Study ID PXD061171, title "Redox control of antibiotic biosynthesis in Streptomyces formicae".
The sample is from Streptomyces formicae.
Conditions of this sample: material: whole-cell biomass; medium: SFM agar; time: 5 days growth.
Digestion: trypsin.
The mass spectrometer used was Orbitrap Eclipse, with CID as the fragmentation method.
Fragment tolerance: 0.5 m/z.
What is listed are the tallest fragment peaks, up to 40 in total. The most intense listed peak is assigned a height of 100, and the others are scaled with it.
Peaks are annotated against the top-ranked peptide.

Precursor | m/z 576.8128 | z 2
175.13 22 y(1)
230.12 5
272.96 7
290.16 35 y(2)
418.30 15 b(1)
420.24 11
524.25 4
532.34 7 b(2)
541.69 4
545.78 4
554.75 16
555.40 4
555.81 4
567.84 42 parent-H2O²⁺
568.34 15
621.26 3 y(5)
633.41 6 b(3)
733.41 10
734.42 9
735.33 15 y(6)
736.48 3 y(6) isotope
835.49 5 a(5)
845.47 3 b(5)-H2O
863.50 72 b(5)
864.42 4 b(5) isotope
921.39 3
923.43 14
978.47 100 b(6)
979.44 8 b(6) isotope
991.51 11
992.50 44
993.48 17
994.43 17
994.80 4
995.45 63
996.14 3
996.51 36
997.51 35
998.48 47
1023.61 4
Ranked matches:
  [+304.2071]-INTTEDR [0.99]
Formula: C41[13C]7H82N12[15N]2O18 | Calculated monoisotopic mass: 1151.6107 Da | Precursor mass error: +0.3 ppm | Bond coverage: 5 of 6 | Species: Streptomyces formicae | Neutral mass: 1151.611 Da | Order not shown by the fragments: T4-E5